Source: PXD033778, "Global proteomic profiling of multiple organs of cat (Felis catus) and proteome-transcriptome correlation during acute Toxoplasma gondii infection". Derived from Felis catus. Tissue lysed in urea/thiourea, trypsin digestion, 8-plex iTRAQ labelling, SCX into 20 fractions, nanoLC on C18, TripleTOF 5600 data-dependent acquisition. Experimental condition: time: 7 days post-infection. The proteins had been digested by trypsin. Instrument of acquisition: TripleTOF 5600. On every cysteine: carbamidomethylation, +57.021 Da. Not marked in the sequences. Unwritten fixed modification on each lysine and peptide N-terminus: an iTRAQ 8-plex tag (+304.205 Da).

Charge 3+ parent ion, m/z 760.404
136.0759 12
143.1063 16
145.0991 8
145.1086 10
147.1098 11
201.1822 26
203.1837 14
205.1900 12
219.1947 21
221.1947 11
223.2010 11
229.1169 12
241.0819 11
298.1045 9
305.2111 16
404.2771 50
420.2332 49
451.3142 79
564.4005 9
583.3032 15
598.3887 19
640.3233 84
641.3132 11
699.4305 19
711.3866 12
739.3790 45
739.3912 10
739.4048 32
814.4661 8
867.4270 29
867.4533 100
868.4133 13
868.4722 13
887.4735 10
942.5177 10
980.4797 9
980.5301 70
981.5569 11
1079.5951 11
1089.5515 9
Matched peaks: 451.3142 is y1; 598.3887 is y2; 699.4305 is y3; 814.4661 is y4; 942.5177 is y6; 420.2332 is b1; 583.3032 is b2; 640.3233 is b3; 739.3912 is b4; 867.4533 is b5; 980.5301 is b6; 1079.5951 is b7; 868.4722 is y5-NH3; 229.1169 is int VE; 136.0759 is imm Y; 305.2111 is cleaved tag
Peptide: DYGVQLVEEGADTFK [secure, 99%]
Modified residues: only the fixed ones; Elemental formula: C88[13C]14H159N23[15N]2O33; Calculated monoisotopic mass: 2278.1943 Da; Explained intensity: 57%; Source protein: Large ribosomal subunit protein uL15m (MRPL15, A0ABI7Y5R3); Protein positions: 135-149; Taxon: Felis catus; Neutral mass: 2278.190 Da; Order taken from the database: G10-A11